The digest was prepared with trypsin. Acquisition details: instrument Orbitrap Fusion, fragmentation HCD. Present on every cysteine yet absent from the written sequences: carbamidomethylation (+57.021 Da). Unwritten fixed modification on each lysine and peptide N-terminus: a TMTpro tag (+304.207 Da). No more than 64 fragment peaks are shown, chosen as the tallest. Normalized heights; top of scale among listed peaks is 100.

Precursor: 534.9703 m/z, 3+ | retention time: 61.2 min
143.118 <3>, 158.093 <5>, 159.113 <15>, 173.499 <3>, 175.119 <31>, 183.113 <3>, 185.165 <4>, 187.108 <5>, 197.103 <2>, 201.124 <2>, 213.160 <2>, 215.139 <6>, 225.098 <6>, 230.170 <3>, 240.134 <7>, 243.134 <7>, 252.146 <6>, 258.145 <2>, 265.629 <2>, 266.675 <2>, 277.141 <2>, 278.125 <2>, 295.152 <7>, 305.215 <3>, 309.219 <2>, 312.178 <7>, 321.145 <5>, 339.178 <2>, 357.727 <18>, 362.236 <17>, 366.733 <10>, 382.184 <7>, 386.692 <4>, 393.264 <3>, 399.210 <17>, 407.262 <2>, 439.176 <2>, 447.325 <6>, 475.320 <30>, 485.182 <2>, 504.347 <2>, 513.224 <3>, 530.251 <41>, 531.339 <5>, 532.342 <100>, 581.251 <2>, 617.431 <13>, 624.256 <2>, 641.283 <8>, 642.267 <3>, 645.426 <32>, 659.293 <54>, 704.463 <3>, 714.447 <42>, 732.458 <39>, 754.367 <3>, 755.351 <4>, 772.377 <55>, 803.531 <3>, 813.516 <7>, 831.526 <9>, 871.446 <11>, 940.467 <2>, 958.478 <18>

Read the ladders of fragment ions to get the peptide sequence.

Precursor: m/z 534.9703; charge: 3+; neutral mass: 1601.889 Da.

y-ion series, C-terminus onward, starting at 19.018 (water plus a proton):
y1 175.119: +156.101 = R
y2 312.178: +137.059 = H
y3 399.210: +87.032 = S
y4 530.251: +131.041 = M
y5 659.293: +129.042 = E
y6 772.377: +113.084 = L/I
y7 871.446: +99.069 = V
y8 958.478: +87.032 = S
From the final y ion to the whole peptide (MH+): 644.42 = a gap of unknown composition

Starting from a proton (1.007), the b series reads from the N-terminus:
b1 362.236: +361.229 = G with the terminal +304.21
b2 475.320: +113.084 = L/I
b3 532.342: +57.022 = G
b4 645.426: +113.084 = L/I
b5 732.458: +87.032 = S
b6 831.526: +99.068 = V

We match the spectrum to GLGISVLEMSHR, calculated mass 1601.888 Da. Note that the steps do not separate L from I.

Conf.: 99%
Ion assignments: {"b3": 532.34, "y6": 772.38, "y5": 659.29, "b5-H2O": 714.45, "y4": 530.25, "b5": 732.46, "b4": 645.43, "y1": 175.12, "b2": 475.32, "y8": 958.48, "b1": 362.24, "y3": 399.21, "int(SV-CO)": 159.11, "a4": 617.43, "y7": 871.45, "b6": 831.53, "y5-H2O": 641.28, "int(LE)": 243.13, "y2": 312.18, "b6-H2O": 813.52, "y2-NH3": 295.15, "int(GIS-H2O)": 240.13, "y3-NH3": 382.18, "int(LE-CO)": 215.14, "a2": 447.33, "int(SH)": 225.10, "y5-H2O++": 321.15, "int(SV)": 187.11, "y1-NH3": 158.09, "y6++": 386.69, "int(VL-CO)": 185.17, "y6-NH3": 755.35, "y5-NH3": 642.27, "y4-NH3": 513.22, "a5": 704.46, "a6": 803.53, "y6-H2O": 754.37, "whole tag": 305.22, "int(IS-H2O)": 183.11, "a3": 504.35, "y4++": 265.63, "int(VL)": 213.16, "int(IS)": 201.12, "int(GIS)": 258.15, "int(EMSH)": 485.18, "int(SH-CO)": 197.10, "y8-H2O": 940.47}